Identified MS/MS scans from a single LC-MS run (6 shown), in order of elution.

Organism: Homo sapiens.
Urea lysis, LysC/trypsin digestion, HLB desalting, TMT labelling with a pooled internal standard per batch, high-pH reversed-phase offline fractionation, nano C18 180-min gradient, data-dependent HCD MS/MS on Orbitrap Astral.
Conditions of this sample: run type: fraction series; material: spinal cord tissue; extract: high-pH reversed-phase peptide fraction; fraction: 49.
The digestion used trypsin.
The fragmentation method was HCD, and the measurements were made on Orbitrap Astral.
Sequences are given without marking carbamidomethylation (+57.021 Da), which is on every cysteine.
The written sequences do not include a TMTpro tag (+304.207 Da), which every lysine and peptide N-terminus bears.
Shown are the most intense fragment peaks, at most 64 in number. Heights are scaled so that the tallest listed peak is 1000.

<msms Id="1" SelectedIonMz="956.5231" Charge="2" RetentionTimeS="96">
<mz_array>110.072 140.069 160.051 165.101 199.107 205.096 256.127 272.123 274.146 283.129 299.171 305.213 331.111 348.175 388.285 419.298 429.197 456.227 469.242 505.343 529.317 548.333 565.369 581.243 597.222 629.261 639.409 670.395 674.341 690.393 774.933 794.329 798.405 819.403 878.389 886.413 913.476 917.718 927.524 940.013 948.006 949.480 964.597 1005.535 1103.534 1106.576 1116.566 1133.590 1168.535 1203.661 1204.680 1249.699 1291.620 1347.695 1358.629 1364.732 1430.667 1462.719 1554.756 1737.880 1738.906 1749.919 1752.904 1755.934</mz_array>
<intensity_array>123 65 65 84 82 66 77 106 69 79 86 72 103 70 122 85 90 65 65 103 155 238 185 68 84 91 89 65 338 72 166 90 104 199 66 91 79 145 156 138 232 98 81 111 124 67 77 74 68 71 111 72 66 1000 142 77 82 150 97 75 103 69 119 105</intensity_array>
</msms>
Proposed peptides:
- RESGAAEQVDNK (prob. 90%)
Formula: C67[13C]14H136N20[15N]4O28; Backbone bonds with an ion: 3 of 11; Precursor neutral mass: 1911.032 Da; Residues whose order the peaks leave open: R1-E7, V9-D10, N11-K12
Assignments:
1347.695  b(10)
674.341  b(10)++
548.333  y(2)-NH3
948.006  precursor-NH3++
565.369  y(2)
1005.535  b(7)
1116.566  b(8)-NH3
1133.590  b(8)

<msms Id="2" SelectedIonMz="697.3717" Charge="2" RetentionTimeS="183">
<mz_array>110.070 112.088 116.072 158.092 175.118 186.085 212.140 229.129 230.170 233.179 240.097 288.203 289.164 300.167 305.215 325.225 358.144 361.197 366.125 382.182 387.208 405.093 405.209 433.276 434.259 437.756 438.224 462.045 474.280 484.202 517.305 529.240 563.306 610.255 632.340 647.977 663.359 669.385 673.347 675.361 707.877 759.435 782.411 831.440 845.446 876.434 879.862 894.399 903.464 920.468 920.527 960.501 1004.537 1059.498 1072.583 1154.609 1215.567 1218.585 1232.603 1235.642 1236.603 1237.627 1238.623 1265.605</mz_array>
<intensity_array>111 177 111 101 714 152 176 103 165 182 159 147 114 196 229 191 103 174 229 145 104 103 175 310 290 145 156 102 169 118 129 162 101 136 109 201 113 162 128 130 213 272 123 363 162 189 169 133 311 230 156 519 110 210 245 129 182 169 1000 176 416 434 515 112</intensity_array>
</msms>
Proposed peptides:
- EEQQTIWR (prob. 98%)
Formula: C55[13C]7H97N15[15N]2O19; Backbone bonds with an ion: 5 of 7; Precursor neutral mass: 1392.729 Da; Residues whose order the peaks leave open: Q3-T5
Assignments:
175.118  y(1)
960.501  y(7)
831.440  y(6)
434.259  b(1)
920.468  b(5)
305.215  intact tag
112.088  imm. R-NH3
361.197  y(2)
474.280  y(3)
673.347  b(3)-H2O
663.359  a(3)
563.306  b(2)
158.092  y(1)-NH3

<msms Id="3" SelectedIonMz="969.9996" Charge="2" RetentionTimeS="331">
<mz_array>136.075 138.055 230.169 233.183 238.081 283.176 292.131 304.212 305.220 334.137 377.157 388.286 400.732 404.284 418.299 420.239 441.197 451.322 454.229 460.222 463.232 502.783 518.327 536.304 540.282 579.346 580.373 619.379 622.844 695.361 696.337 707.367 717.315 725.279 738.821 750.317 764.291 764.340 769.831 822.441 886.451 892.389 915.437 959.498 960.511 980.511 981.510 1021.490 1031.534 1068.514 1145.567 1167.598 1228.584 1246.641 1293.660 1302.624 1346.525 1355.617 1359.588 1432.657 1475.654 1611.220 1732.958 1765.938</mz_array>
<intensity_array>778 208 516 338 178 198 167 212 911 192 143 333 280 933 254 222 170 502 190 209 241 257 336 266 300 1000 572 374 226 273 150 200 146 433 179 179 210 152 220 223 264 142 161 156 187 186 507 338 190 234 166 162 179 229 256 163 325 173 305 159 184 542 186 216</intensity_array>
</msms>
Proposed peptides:
- VNEFGESYEEK (prob. 99%)
Formula: C74[13C]14H133N15[15N]4O29; Backbone bonds with an ion: 5 of 10; Precursor neutral mass: 1937.985 Da; Residues whose order the peaks leave open: E3-F4, G5-E6, S7-E10
Assignments:
404.284  b(1)
136.075  imm. Y
451.322  y(1)
619.379  a(3)
518.327  b(2)
980.511  b(6)
1145.567  y(7)
959.498  y(5)

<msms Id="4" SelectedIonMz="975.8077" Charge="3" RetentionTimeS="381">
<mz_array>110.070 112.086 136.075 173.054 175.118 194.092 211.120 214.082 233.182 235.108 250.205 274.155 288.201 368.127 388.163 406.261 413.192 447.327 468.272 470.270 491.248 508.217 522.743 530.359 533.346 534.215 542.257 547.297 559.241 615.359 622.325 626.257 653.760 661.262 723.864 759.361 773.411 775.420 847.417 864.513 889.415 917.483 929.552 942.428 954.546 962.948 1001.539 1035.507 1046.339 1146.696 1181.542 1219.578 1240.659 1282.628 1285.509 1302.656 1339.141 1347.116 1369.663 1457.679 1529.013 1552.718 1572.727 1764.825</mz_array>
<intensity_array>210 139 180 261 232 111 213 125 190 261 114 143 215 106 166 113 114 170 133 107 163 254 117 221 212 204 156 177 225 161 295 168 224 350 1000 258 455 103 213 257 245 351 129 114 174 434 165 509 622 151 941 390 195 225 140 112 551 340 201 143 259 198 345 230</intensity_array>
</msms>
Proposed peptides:
- QDQPIDFSEDARPSPCYQLAQR (prob. 90%)
Formula: C119[13C]7H194N34[15N]2O42S; Backbone bonds with an ion: 8 of 21; Precursor neutral mass: 2924.401 Da; Residues whose order the peaks leave open: Q1-P4, I5-D6, S8-D10, A11-R12, P13-S14, P15-Y17, Q18-Q21
Assignments:
723.864  y(12)++
1035.507  y(8)
773.411  b(4)
962.948  y(16)++
1219.578  y(10)
889.415  y(15)++
175.118  y(1)
136.075  imm. Y
1001.539  b(6)
615.359  y(5)
112.086  imm. R-NH3
470.270  y(4)-NH3

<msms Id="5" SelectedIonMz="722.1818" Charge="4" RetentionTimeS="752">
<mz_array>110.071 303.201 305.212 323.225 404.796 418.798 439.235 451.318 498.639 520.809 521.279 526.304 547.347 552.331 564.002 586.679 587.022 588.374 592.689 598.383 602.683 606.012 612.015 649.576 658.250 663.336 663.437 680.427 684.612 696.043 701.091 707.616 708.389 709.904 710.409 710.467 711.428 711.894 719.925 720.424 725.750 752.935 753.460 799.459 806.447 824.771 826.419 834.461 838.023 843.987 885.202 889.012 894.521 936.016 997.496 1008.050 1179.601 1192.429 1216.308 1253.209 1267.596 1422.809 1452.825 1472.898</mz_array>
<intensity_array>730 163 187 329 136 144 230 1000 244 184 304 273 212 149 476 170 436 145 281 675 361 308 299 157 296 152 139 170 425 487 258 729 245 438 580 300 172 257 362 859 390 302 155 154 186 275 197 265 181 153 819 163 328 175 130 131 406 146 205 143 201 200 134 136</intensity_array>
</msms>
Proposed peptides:
- KVPNQYTHLSGLLDIFK (prob. 98%)
Formula: C116[13C]21H220N26[15N]6O34; Backbone bonds with an ion: 10 of 16; Precursor neutral mass: 2884.698 Da; Residues whose order the peaks leave open: K1-V2, P3-Q5, Y6-T7, L12-D14
Assignments:
451.318  y(1)
720.424  b(7)++
110.071  imm. H
598.383  y(2)
564.002  b(9)+++
725.750  b(14)+++
612.015  b(11)+++
526.304  b(8)+++
1422.809  b(7)-NH3
305.212  intact tag
711.428  b(7)-H2O++
889.012  b(10)++
588.374  b(5)++
418.798  b(2)++

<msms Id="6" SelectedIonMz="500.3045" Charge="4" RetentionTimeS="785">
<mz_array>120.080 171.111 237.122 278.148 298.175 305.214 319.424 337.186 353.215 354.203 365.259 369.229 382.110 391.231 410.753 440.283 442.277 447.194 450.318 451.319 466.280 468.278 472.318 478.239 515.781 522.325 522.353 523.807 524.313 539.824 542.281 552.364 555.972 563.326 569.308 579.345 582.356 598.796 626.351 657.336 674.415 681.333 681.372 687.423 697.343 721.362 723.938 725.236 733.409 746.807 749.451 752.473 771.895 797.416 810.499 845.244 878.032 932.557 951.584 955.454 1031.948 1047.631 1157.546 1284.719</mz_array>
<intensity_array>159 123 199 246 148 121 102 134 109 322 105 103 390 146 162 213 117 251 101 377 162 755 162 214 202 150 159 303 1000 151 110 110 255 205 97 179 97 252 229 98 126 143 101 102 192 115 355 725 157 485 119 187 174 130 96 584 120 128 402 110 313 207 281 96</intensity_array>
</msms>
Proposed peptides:
- YVISAIPPTLGMK (prob. 90%)
Formula: C81[13C]14H158N16[15N]4O23S; Backbone bonds with an ion: 5 of 12; Precursor neutral mass: 1997.189 Da; Residues whose order the peaks leave open: V2-I6, P7-T9, L10-G11
Assignments:
524.313  y(7)++
468.278  b(1)
951.584  b(6)
451.319  y(1)
440.283  a(1)
1047.631  y(7)
752.473  y(4)
932.557  y(6)-H2O
305.214  intact tag
749.451  b(4)-H2O
582.356  y(2)